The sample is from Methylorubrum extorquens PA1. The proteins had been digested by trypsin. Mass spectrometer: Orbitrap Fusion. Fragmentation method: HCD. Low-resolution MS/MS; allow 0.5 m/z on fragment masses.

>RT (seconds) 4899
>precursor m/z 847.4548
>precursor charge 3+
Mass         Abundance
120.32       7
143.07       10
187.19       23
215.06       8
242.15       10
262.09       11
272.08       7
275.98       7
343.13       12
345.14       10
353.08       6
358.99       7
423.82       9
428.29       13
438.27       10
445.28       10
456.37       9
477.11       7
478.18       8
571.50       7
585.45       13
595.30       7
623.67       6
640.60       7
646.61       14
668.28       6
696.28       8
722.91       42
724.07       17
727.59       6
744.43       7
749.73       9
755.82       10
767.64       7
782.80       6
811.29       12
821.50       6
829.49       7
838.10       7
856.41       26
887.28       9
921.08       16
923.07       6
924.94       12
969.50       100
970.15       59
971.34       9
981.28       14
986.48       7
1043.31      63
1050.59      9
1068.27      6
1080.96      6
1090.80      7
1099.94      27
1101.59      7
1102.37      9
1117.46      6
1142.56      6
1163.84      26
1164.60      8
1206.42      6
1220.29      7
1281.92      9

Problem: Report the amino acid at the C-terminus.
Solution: Residue: arginine (R).

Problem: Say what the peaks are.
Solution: 187.19 = a2, 215.06 = b2, 262.09 = y2, 272.08 = b3, 343.13 = b4, 358.99 = y3-H2O, 428.29 = a5, 438.27 = b5-H2O, 445.28 = y9++, 456.37 = b5, 811.29 = b8-H2O, 829.49 = b8, 856.41 = y18++, 921.08 = y19++, 969.50 = y20++, 986.48 = y10, 1043.31 = y21++, 1099.94 = y22++, 1142.56 = y11, 1163.84 = y24++, 1220.29 = y25++

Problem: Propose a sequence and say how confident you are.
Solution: {"TLGALFPEADAAIAGRPVAGLTADSR": "very high"}

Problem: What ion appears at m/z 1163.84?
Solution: Ion: y24++. m/z: 1163.84. Corresponds to the last 24 residues (GALFPEADAAIAGRPVAGLTADSR), charge 2+.

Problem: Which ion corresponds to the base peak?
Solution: The identity of the m/z 969.50 peak is y20++: the last 20 residues (PEADAAIAGRPVAGLTADSR), charge 2+.

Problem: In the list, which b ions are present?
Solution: b2, b3, b4, b5 and b8.

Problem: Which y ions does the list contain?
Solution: y2, y9, y10, y11, y18, y19, y20, y21, y22, y24 and y25.